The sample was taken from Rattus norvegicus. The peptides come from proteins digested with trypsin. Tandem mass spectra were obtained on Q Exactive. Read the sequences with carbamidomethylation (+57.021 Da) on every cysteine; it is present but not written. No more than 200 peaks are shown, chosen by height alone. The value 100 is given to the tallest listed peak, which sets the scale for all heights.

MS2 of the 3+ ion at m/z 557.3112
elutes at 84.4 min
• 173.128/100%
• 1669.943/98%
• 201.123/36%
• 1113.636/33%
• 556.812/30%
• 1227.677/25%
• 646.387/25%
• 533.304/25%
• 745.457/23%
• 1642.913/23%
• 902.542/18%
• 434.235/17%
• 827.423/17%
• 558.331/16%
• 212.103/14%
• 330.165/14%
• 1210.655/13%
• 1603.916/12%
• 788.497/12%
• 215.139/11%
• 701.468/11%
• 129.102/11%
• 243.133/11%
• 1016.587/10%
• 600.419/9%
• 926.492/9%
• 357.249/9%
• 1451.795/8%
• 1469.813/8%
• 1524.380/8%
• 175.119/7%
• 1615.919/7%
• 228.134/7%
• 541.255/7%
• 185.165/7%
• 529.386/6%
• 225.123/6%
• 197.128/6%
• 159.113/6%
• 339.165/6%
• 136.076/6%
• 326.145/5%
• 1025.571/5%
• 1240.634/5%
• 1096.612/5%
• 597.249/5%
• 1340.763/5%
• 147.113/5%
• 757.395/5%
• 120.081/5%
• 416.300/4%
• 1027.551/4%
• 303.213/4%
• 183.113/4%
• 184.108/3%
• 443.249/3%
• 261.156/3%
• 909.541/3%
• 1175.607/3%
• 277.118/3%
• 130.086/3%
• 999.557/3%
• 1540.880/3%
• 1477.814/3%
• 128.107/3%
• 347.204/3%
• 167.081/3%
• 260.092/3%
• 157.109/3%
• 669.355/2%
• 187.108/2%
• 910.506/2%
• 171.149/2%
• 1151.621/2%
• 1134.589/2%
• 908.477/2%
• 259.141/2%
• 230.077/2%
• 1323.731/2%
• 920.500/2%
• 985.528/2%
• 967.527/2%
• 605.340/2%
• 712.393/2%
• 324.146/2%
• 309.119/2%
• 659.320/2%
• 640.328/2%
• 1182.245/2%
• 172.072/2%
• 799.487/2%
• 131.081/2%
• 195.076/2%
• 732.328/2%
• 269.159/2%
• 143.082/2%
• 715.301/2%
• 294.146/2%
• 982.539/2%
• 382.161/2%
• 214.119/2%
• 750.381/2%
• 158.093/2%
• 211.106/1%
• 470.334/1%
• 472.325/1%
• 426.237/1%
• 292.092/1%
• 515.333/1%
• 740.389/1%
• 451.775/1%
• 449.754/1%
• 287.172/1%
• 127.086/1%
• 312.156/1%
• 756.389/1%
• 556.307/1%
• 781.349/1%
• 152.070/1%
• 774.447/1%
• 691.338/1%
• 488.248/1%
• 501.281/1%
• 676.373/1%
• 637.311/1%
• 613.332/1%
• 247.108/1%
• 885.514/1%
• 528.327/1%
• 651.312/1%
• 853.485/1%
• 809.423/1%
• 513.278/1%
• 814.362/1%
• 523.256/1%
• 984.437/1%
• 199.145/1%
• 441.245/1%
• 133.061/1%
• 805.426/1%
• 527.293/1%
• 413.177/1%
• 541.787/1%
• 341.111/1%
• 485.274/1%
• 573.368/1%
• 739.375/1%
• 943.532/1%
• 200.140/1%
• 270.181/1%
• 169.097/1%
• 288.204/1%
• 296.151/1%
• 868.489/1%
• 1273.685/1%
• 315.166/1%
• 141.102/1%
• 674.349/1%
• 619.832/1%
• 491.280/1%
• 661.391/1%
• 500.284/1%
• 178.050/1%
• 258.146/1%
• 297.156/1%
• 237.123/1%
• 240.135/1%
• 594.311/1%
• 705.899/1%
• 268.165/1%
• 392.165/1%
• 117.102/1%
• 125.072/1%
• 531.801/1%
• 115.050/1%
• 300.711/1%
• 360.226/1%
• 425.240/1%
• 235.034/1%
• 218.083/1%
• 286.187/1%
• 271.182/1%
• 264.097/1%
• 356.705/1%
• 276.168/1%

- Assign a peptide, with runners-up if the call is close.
  SLELNPNNSTALLRK (99%)

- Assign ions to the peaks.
  y1+	147.11
y2+	303.21
y3+	416.30
y4+	529.39
y5+	600.42
y5++	300.71
y6+	701.47
y7+	788.50
y8+	902.54
y8++	451.78
y9+	1016.59
y10+	1113.64
y11+	1227.68
y12+	1340.76
y13+	1469.81
b2+	201.12
b3+	330.17
b4+	443.25
y1-H2O+	129.10
y1-NH3+	130.09
y2-NH3+	286.19
y3-NH3++	200.14
y8-NH3+	885.51
y9-NH3+	999.56
y9-NH3++	500.28
y10-NH3+	1096.61
y11-NH3+	1210.66
y11-H2O++	605.34
y12-NH3+	1323.73
y13-H2O+	1451.80
b2-H2O+	183.11
b3-H2O+	312.16
b4-H2O+	425.24
b6-NH3+	637.31
b7-H2O+	750.38
a2+	173.13
internal-NP-CO	184.11
internal-NP	212.10
internal-LE-CO	215.14
internal-LE-H2O	225.12
internal-LN	228.13
internal-LE	243.13
internal-NPN	326.15
internal-PNNS	413.18

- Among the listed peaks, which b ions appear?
  b2, b3 and b4.